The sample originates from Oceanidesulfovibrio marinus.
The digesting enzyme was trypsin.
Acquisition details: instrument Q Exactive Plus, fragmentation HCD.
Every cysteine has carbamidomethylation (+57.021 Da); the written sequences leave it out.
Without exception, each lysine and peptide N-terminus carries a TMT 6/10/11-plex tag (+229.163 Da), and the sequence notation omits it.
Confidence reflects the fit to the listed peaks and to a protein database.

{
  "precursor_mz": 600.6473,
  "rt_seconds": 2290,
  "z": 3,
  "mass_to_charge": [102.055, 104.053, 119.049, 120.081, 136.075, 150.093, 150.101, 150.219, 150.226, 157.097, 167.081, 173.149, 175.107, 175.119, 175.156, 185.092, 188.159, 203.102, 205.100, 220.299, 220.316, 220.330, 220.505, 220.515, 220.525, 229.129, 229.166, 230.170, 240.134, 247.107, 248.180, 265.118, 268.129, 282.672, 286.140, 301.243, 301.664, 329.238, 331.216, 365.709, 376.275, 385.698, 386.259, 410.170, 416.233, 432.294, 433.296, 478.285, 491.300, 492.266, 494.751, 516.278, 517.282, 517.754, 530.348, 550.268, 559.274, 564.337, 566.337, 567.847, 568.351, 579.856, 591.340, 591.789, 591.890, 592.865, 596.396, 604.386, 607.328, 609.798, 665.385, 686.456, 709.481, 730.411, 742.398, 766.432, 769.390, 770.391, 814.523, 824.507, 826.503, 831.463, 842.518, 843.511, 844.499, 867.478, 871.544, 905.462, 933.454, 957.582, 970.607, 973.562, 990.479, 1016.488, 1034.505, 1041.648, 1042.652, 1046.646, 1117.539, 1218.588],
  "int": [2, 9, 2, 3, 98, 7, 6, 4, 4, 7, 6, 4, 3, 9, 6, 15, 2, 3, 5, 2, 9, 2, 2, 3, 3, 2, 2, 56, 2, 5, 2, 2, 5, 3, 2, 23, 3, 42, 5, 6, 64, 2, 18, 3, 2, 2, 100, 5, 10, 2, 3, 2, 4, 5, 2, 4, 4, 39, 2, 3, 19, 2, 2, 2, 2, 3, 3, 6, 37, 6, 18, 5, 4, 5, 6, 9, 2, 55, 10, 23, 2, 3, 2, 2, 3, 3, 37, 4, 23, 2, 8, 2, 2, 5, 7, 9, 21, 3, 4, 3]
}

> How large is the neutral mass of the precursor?
1798.920 Da [(m/z − 1.00728) × 3].

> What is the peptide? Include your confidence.
#1 TFEYYTTTMGK - almost certain, 99%

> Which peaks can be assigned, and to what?
102.055 (immonium E) | 104.053 (immonium M) | 120.081 (immonium F) | 136.075 (immonium Y) | 175.107 (int(TT-CO)) | 185.092 (int(TT-H2O)) | 203.102 (int(TT)) | 230.170 (intact tag) | 247.107 (int(YT-H2O)) | 265.118 (int(YT)) | 282.672 (y_3++) | 331.216 (b_1) | 376.275 (y_1) | 433.296 (y_2) | 478.285 (b_2) | 564.337 (y_3) | 607.328 (b_3) | 665.385 (y_4) | 742.398 (a_4) | 766.432 (y_5) | 770.391 (b_4) | 867.478 (y_6) | 905.462 (a_5) | 933.454 (b_5) | 1016.488 (b_6-H2O) | 1034.505 (b_6) | 1117.539 (b_7-H2O) | 1218.588 (b_8-H2O)
Probable second peptide in the scan: VGPLLDK (2+, m/z 600.39): 386.259 (b_2) | 491.300 (y_2) | 596.396 (b_4) | 604.386 (y_3) | 709.481 (b_5) | 814.523 (y_5) | 824.507 (b_6) | 871.544 (y_6)